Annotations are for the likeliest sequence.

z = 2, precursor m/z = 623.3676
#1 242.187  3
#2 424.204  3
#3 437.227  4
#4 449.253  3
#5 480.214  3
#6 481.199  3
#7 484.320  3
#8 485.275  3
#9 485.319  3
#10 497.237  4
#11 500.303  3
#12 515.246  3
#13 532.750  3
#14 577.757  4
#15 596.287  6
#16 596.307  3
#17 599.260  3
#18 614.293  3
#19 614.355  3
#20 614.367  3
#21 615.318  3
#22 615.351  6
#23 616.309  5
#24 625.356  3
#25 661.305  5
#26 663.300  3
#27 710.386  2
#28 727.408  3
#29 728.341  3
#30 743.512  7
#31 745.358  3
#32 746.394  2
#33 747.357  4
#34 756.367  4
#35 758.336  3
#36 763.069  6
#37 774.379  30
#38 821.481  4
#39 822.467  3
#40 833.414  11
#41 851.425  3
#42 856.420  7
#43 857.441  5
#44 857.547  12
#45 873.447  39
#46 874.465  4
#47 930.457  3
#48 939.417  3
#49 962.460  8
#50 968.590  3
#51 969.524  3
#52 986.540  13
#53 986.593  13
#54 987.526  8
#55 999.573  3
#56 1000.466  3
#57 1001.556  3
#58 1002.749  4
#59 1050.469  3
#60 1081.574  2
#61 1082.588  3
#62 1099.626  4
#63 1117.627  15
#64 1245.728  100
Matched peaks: 743.512 is y7, 857.547 is y8 +N, 986.593 is y9 +E, 1117.627 is y10 +M, 661.305 is b6, 774.379 is b7 +L, 873.447 is b8 +V, 437.227 is b8^2, 986.540 is b9 +I, 1099.626 is b10 +I, 242.187 is y2-H2O, 968.590 is y9-H2O, 485.275 is y9-NH3^2, 756.367 is b7-H2O, 856.420 is b8-NH3, 969.524 is b9-NH3, 1082.588 is b10-NH3, 746.394 is a7, 614.355 is prec-H2O^2, 1245.728 is prec
Likeliest peptide: KMENGTLVIIK
Reliability: 0.99
PTMs: none
Formula: C55H100N14O16S
Error: +3.5 ppm
Explained intensity: 62%
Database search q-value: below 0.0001
Protein match: Polyketide cyclase (D1632_11700, A0A3M7L6S2)
Organism: Chryseobacterium nematophagum
Residues whose order the peaks leave open: G5-T6

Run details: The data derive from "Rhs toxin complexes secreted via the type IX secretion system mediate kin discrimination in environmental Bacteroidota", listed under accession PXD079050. The sample under study is from Chryseobacterium nematophagum. Sample details: material: culture supernatant (secreted proteins); time: overnight culture; extract: TCA precipitation. Protein digestion was performed with trypsin. Measured on timsTOF HT.